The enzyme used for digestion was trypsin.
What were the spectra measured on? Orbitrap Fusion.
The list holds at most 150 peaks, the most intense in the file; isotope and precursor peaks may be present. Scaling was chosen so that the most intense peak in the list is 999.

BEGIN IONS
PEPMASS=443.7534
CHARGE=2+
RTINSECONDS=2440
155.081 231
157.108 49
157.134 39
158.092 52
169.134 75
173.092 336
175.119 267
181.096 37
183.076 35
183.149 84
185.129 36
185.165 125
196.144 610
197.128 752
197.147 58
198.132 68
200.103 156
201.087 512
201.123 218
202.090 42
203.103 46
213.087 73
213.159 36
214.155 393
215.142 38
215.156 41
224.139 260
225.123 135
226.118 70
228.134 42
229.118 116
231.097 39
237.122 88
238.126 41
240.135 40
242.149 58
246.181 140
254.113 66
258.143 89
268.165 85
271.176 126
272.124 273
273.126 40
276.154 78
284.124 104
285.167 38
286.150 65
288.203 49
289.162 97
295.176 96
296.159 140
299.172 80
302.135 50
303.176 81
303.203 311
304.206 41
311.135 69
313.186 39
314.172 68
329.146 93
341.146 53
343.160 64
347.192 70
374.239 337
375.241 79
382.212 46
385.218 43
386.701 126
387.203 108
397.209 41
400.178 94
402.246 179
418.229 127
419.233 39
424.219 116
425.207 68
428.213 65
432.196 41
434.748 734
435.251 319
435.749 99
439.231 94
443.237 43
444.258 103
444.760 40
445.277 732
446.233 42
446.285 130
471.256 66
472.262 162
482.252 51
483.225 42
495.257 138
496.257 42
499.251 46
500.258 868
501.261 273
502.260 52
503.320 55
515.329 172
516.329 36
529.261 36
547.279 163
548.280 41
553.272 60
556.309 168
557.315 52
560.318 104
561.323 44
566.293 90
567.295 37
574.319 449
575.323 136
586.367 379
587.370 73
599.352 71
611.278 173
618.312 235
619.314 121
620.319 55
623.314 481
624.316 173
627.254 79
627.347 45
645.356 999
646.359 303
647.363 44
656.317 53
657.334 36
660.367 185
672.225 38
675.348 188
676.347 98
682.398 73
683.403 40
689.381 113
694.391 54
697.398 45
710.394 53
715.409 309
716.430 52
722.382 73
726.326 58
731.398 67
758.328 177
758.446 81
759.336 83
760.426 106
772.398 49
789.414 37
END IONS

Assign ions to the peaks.
y7 at 645.356 | precursor-H2O^2 at 434.748 | b7-H2O at 623.314 | y6 at 574.319 | a2 at 214.155 | y4 at 374.239 | precursor-H2O^2 isotope at 435.251 | y3 at 303.203 | y7 isotope at 646.359 | internal-AEA at 272.124 | b2-H2O at 224.139 | b7-H2O isotope at 624.316 | y6-H2O at 556.309 | internal-AAG at 200.103 | b3-NH3 at 296.159 | y2 at 246.181 | b5-H2O at 495.257 | y6 isotope at 575.323 | b2-NH3 at 225.123 | b4-H2O at 424.219 | precursor-H2O^2 2nd isotope at 435.749 | b3-H2O at 295.176 | internal-EAAG at 329.146 | b6-H2O at 566.293 | y8 at 758.446 | internal-AAGV at 299.172 | y4 isotope at 375.241 | b8-H2O at 722.382 | internal-LAE at 314.172 | b4-NH3 at 425.207 | internal-AEA-H2O at 254.113 | internal-AEAA at 343.160 | b2 at 242.149 | y6-H2O isotope at 557.315 | y7-H2O at 627.347 | y7 2nd isotope at 647.363 | b5-H2O isotope at 496.257 | internal-AGV at 228.134 | a2 isotope at 215.156 | y3 isotope at 304.206 | internal-AEA isotope at 273.126 | b3 at 313.186 | b6-H2O isotope at 567.295

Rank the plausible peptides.
QLAEAAGVK
Reliability: 99%

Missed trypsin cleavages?
No, none.

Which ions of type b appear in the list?
b2 and b3.